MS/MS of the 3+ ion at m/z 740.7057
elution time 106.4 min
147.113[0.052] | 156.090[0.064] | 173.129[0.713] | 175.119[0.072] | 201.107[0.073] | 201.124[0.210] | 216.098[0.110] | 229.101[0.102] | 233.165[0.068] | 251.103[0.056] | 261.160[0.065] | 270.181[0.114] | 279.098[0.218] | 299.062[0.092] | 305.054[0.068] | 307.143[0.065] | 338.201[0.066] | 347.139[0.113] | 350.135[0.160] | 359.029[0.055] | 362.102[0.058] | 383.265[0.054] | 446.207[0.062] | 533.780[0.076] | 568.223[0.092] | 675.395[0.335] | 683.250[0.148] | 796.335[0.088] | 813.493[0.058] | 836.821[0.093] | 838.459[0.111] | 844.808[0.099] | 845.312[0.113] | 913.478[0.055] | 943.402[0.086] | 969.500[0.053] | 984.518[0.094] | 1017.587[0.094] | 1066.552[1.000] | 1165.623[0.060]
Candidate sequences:
1) YDAFLVTNMVPMYPAFK[+57.0215]R, 0.35
What each peak is:
147.113[0.052] [?] | 156.090[0.064] [?] | 173.129[0.713] [VT-CO internal] | 175.119[0.072] [y1] | 201.107[0.073] [PM-CO internal] | 201.124[0.210] [VT internal] | 216.098[0.110] [TN internal] | 229.101[0.102] [PM internal] | 233.165[0.068] [FL-CO internal] | 251.103[0.056] [a2] | 261.160[0.065] [FL internal] | 270.181[0.114] [?] | 279.098[0.218] [b2] | 299.062[0.092] [?] | 305.054[0.068] [?] | 307.143[0.065] [?] | 338.201[0.066] [y5++] | 347.139[0.113] [TNM internal] | 350.135[0.160] [b3] | 359.029[0.055] [?] | 362.102[0.058] [?] | 383.265[0.054] [?] | 446.207[0.062] [VTNM internal] | 533.780[0.076] [y8++] | 568.223[0.092] [?] | 675.395[0.335] [y5] | 683.250[0.148] [?] | 796.335[0.088] [?] | 813.493[0.058] [?] | 836.821[0.093] [?] | 838.459[0.111] [y6] | 844.808[0.099] [?] | 845.312[0.113] [?] | 913.478[0.055] [?] | 943.402[0.086] [?] | 969.500[0.053] [y7] | 984.518[0.094] [?] | 1017.587[0.094] [?] | 1066.552[1.000] [y8] | 1165.623[0.060] [y9]

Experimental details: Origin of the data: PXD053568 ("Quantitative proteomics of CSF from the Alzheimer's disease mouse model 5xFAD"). The origin of the sample is Mus musculus. Peptides were produced with trypsin as the protease. Instrument and fragmentation method: Q Exactive HF, HCD.